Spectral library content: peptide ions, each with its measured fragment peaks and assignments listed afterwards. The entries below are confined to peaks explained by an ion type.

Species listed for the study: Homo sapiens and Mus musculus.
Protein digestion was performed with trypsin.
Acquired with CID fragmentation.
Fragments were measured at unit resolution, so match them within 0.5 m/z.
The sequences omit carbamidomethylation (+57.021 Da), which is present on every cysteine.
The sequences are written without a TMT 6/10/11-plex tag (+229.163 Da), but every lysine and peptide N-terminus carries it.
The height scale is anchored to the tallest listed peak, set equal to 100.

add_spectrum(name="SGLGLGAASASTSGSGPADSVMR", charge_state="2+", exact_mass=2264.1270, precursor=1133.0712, peak_list=[(374.20, 9, "b2"), (459.28, 5, "a3"), (487.13, 16, "b3"), (492.08, 100, "y4"), (493.20, 22, "y4 13C"), (544.29, 23, "b4"), (607.33, 6, "y5"), (629.46, 10, "a5"), (657.47, 22, "b5"), (658.52, 10, "b5 13C"), (714.32, 23, "b6"), (775.35, 14, "y7"), (785.35, 35, "b7"), (786.48, 16, "b7 13C"), (832.35, 16, "y8"), (833.51, 10, "y8 13C"), (856.26, 32, "b8"), (943.52, 11, "b9"), (959.39, 5, "y10-NH3"), (976.35, 11, "y10"), (977.26, 6, "y10 13C"), (1014.38, 12, "b10"), (1063.24, 17, "y11"), (1064.14, 14, "y11 13C"), (1101.37, 8, "b11"), (1164.31, 12, "y12"), (1202.40, 18, "b12"), (1203.44, 11, "b12 13C"), (1234.56, 5, "y13-NH3"), (1251.29, 13, "y13"), (1272.58, 7, "b13-NH3"), (1289.78, 6, "b13"), (1290.68, 5, "b13 13C"), (1322.31, 7, "y14"), (1721.63, 5, "y19"), (1761.89, 5, "y20-NH3")])
Confidence: very strong

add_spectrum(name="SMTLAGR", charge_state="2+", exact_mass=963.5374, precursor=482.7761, peak_list=[(158.07, 18, "y1-NH3"), (175.12, 17, "y1"), (215.10, 13, "y2-NH3"), (232.18, 3, "y2"), (286.11, 11, "y3-NH3"), (289.14, 5, "a1"), (303.10, 4, "y3"), (317.19, 11, "b1"), (416.15, 8, "y4"), (420.30, 4, "a2"), (448.08, 9, "b2"), (473.98, 100, "parent-H2O++"), (517.33, 14, "y5"), (549.22, 25, "b3"), (550.28, 3, "b3 13C"), (644.42, 10, "b4-H2O"), (648.28, 18, "y6"), (649.39, 3, "y6 13C"), (662.56, 55, "b4"), (733.44, 63, "b5"), (772.39, 2, "b6-H2O"), (790.51, 51, "b6")])
Confidence: very strong

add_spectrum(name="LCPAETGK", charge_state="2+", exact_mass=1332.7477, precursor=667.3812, peak_list=[(343.04, 27, "b1"), (376.20, 21, "y1"), (377.10, 6, "y1 13C"), (433.16, 12, "y2"), (475.12, 24, "a2"), (496.15, 11, "y7++"), (503.19, 88, "b2"), (504.33, 18, "b2 13C"), (534.32, 43, "y3"), (535.40, 7, "y3 13C"), (600.28, 9, "b3"), (643.26, 15, "a4"), (658.13, 61, "parent-H2O++"), (734.38, 10, "y5"), (800.22, 21, "b5"), (801.05, 9, "b5 13C"), (831.36, 100, "y6"), (832.40, 49, "y6 13C"), (991.38, 62, "y7")])
Confidence: strong

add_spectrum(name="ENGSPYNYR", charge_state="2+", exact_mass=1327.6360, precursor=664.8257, peak_list=[(321.06, 14, "y2-NH3"), (331.13, 21, "a1"), (337.98, 6, "y2"), (359.09, 32, "b1"), (360.03, 4, "b1 13C"), (435.05, 15, "y3-NH3"), (445.14, 5, "a2"), (452.29, 5, "y3"), (473.08, 23, "b2"), (474.21, 5, "b2 13C"), (530.22, 16, "b3"), (589.13, 24, "a4"), (599.19, 21, "b4-H2O"), (617.18, 100, "b4"), (618.21, 20, "b4 13C"), (712.54, 45, "y5"), (781.42, 6, "y6-H2O"), (799.30, 13, "y6"), (800.22, 4, "y6 13C"), (849.38, 12, "a6"), (856.32, 35, "y7"), (857.34, 7, "y7 13C"), (860.32, 4, "b6-NH3"), (970.37, 72, "y8"), (971.30, 23, "y8 13C"), (973.37, 5, "b7-H2O"), (974.39, 9, "b7-NH3"), (991.29, 61, "b7"), (992.32, 20, "b7 13C"), (1154.35, 27, "b8"), (1155.29, 13, "b8 13C")])
Confidence: very strong

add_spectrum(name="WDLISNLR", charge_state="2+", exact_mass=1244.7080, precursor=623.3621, peak_list=[(388.12, 9, "a1"), (416.06, 19, "b1 or y7++"), (472.13, 6, "y4-NH3"), (489.18, 15, "y4"), (531.18, 100, "b2"), (532.14, 18, "b2 13C"), (614.37, 62, "parent-H2O++"), (644.23, 35, "b3"), (645.21, 11, "b3 13C"), (715.42, 92, "y6"), (716.52, 14, "y6 13C"), (739.43, 7, "b4-H2O"), (757.35, 26, "b4"), (830.43, 21, "y7")])
Confidence: very strong